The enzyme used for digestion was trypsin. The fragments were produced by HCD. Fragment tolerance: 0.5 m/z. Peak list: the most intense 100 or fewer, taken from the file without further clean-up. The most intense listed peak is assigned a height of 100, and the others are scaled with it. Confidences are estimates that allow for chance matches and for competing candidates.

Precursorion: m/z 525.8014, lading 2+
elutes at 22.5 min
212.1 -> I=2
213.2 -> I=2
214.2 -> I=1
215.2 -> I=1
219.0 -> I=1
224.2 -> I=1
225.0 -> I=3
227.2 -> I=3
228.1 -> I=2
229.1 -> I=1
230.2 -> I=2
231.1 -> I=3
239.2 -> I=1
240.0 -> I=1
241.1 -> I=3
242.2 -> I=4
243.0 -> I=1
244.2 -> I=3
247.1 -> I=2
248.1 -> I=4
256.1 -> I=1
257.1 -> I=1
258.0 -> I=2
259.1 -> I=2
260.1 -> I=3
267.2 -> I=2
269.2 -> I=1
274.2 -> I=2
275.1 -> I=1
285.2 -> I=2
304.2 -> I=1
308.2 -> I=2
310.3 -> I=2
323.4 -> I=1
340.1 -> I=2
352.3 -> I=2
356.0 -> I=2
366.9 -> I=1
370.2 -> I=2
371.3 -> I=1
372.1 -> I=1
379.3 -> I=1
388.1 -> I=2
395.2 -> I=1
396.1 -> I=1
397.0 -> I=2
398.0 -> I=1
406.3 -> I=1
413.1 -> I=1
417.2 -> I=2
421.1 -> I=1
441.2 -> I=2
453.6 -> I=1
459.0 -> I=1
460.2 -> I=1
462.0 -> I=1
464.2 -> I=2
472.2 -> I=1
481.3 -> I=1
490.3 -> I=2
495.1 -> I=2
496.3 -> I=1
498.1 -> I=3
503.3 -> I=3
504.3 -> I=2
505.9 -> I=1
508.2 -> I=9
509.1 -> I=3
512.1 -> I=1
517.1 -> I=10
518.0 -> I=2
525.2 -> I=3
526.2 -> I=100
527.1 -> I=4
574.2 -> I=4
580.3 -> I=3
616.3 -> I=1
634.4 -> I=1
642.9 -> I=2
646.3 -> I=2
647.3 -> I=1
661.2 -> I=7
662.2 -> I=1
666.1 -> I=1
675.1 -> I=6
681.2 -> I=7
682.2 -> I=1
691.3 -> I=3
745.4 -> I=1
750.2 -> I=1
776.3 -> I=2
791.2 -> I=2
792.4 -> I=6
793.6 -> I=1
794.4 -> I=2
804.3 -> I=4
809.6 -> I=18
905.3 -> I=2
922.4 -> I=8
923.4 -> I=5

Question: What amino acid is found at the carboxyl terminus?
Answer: Arginine, R.

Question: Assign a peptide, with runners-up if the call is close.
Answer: KIQTYIER (very strong, 99%)

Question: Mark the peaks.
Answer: b2-H2O+ = 224.2; b2-NH3+ = 225.0; b2+ = 242.2; y2+ = 304.2; b3-H2O+ = 352.3; b3+ = 370.2; y3+ = 417.2; parent-H2O++ = 517.1; y4+ = 580.3; b5-H2O+ = 616.3; b5+ = 634.4; y5+ = 681.2; y5+ iso1 = 682.2; y6+ = 809.6; y7+ = 922.4; y7+ iso1 = 923.4

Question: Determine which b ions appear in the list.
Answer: b2, b3 and b5.

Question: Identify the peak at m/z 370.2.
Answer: Peak at m/z 370.2, assigned b3+: the first 3 residues (KIQ), charge 1+.

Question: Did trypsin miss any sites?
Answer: Yes, 1: after K1.

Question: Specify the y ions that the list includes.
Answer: y2, y3, y4, y5, y6 and y7.